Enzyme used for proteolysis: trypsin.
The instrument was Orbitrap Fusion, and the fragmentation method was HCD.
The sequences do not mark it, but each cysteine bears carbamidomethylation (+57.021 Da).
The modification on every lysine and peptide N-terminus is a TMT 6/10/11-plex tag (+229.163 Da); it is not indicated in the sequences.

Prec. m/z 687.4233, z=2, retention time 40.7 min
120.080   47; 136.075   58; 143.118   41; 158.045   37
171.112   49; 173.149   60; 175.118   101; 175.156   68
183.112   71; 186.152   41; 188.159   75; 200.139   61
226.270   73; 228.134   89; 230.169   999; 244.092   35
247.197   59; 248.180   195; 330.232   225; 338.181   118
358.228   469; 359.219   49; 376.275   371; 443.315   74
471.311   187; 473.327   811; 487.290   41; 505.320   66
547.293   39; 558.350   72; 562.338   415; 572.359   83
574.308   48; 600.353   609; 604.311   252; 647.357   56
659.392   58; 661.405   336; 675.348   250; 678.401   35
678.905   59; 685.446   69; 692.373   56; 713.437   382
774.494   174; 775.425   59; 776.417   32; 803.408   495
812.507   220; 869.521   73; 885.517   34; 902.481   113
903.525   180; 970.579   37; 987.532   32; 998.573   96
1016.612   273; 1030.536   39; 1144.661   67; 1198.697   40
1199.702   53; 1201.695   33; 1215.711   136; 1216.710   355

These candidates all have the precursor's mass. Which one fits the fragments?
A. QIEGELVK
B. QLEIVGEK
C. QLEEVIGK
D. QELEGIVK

B, QLEIVGEK. Tally of matched b and y ions: 8 for A, 14 for B, 8 for C and 6 for D.

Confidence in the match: very strong
Interpreted peaks:
y1: 376.275
y2: 505.320
y3: 562.338
y4: 661.405
y5: 774.494
y6: 903.525
y7: 1016.612
b1: 358.228
b2: 471.311
b3: 600.353
b4: 713.437
b5: 812.507
b6: 869.521
b7: 998.573
y6-18: 885.517
a1: 330.232
a2: 443.315
a3: 572.359
a4: 685.446
a7: 970.579
parent-17^2+: 678.905
tag ion: 230.169